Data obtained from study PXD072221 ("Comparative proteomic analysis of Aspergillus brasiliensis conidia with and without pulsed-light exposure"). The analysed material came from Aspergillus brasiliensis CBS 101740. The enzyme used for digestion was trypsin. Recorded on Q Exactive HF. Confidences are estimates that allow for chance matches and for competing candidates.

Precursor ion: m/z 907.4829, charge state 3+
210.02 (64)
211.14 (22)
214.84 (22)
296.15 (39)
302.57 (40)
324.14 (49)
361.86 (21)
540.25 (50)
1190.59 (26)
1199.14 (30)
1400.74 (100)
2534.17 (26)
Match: HWIAESFAHLKPIAGVNEAVDFIR [0.60] or something unlisted [0.40]
Observed mass: 2719.427 Da
Annotation: {"y13": 1400.74, "y22(2+)": 1199.14, "b2": 324.14, "b9(2+)": 540.25, "a2": 296.15}